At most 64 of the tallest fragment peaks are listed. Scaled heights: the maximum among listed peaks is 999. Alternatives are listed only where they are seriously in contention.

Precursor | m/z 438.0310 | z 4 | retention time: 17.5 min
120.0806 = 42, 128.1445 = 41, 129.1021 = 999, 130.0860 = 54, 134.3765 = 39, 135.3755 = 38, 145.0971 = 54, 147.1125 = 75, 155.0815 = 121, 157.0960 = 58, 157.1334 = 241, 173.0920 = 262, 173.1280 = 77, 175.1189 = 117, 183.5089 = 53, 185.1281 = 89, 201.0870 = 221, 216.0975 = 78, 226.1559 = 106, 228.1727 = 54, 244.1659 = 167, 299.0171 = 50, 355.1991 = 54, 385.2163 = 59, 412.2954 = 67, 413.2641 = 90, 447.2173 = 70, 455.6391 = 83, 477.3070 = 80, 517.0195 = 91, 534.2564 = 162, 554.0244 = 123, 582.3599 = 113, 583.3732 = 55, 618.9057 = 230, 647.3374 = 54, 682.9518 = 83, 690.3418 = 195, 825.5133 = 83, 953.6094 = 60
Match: AEAIKALVKPKEVKPK
Confidence: 0.90
Modifications: none
Calculated mass: 1748.0924 Da
Precursor error: +1.4 ppm
Protein's organism: Homo sapiens
Neutral mass: 1748.095 Da
Order taken from the database: A1-E2, A3-I4, A6-V8, P10-K14
Fragment ions:
129.10	y1-H2O
130.09	y1-NH3
147.11	y1
173.09	a2
201.09	b2
226.16	y2-H2O
244.17	y2
355.20	internal-PKE
413.26	y7(2+)
455.64	y12(3+)
477.31	y8(2+)
582.36	y5-H2O
618.91	y11(2+)
682.95	y12(2+)
825.51	y7
953.61	y8

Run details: This one is from Homo sapiens. Sample details: strain: HepG2; material: cell lysate; extract: RNA pulldown, in-gel tryptic digest. The peptides result from digestion with trypsin. Instrument: Orbitrap Fusion; fragmentation: HCD.